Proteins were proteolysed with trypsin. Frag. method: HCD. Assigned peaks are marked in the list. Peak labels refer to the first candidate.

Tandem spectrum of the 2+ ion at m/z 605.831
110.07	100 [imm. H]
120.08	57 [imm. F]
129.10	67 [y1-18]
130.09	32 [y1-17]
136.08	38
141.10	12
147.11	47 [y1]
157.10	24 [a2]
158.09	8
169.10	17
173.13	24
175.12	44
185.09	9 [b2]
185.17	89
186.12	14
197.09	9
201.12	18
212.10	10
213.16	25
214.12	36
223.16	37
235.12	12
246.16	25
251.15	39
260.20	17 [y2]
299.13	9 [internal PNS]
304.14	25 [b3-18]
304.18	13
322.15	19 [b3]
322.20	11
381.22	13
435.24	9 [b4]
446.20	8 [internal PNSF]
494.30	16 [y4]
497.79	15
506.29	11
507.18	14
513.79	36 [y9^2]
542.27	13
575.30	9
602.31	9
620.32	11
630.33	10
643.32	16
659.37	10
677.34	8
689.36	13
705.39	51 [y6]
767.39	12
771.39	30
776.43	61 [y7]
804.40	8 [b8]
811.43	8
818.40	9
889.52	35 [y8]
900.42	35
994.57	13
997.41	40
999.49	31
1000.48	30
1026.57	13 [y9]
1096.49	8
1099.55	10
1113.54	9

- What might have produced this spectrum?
  SPHLAPNSFLK
Reliability: firm, 99%
Lower-ranked matches: nothing close
Probable co-eluting peptide: VNVEQTGFYR, 2+, precursor 606.80. Ions: y1 = 175.12; b2 = 214.12; y4 = 542.27; y5 = 643.32; y6 = 771.39; y7 = 900.42; y8 = 999.49; y9 = 1113.54